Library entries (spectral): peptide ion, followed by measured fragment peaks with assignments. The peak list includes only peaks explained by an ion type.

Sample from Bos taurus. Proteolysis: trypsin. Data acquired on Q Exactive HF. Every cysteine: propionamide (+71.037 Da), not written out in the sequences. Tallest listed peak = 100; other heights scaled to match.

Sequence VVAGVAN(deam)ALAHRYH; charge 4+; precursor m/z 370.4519
110.072 68 Imm-H
129.065 16 int(AG)
143.118 22 int(VA-CO)
156.076 57 y1
157.133 23 int(AL-CO)
159.076 40 int(AN(deam)-CO)
171.112 13 int(VA)
171.149 56 a2
185.128 17 int(AL)
187.071 49 int(AN(deam))
199.144 52 b2
228.134 56 int(VAG)
258.107 26 int(AN(deam)A)
299.173 17 int(AGVA)
299.208 45 a4
300.156 15 int(N(deam)AL)
306.653 31 y4++
327.203 100 b4
342.171 54 y5++
398.277 25 a5
398.715 34 y6++
426.271 24 b5
434.231 52 y7++
475.240 35 y3
491.744 69 y8++
527.261 52 y9++
605.306 15 y11++
612.300 66 y4
683.332 93 y5
Estimated probability: 0.99

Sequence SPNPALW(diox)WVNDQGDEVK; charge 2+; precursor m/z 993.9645
141.102 17 int(PA-CO)
169.097 24 int(PA)
185.092 36 b2
212.102 32 int(PN)
282.180 17 int(PAL)
467.222 39 b5
500.250 32 int(PALW(diox))
552.315 20 a6
580.308 34 b6
675.342 21 y6
790.355 17 y7
798.385 24 b7
904.403 62 y8
985.458 22 p-NH3++
1003.459 54 y9
1189.545 100 y10
1389.604 20 y11-H2O
1407.596 63 y11
1688.761 39 y14
Estimated probability: 0.90

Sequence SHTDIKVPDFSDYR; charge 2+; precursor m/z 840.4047
175.118 15 y1
225.097 68 b2
326.145 15 b3
338.182 91 y2
441.174 33 b4
526.264 18 a5
554.257 38 b5
682.354 12 b6
687.305 24 y5
728.363 10 y12++
763.408 37 b7-H2O
781.423 31 b7
831.399 25 p-H2O++
899.390 100 y7
998.452 55 y8
1126.536 38 y9
1239.638 14 y10
1354.668 20 y11
1455.695 20 y12
Estimated probability: 0.99

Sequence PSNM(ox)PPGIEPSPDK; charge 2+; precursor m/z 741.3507
129.102 6 y1-H2O
147.113 11 y1
157.097 5 a2
185.093 10 b2
262.087 13 int(NM(ox))
281.124 12 b3-H2O
299.135 36 b3
341.180 6 y3-H2O
349.117 5 int(SNM(ox))
359.191 33 y3
382.172 13 b4-CH4SO
446.169 47 b4
479.222 6 b5-CH4SO
494.262 13 int(PPGIE)
518.768 16 y10++
525.268 5 y5-H2O
543.281 37 y5
654.312 9 y6-H2O
672.315 9 y6
709.354 27 p-CH4SO++
732.841 8 p-NH3++
810.382 6 b8
842.428 10 y8
875.426 5 b9-CH4SO
939.470 29 y9
1018.509 6 y10-H2O
1036.529 100 y10
1119.569 5 y11-CH4SO
1183.568 4 y11
Estimated probability: 0.99

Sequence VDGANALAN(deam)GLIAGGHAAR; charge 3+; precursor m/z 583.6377
129.066 13 int(GA)
175.119 32 y1
185.129 24 int(AL)
187.107 15 a2
215.102 19 b2
272.123 27 b3
286.141 14 int(N(deam)GL)
343.161 23 b4
357.178 20 int(LAN(deam)G)
376.711 27 y8++
519.277 16 y11++
554.795 36 y12++
568.293 56 y6
639.332 100 y7
752.411 36 y8
1037.544 36 y11
1108.575 20 y12
Estimated probability: 0.95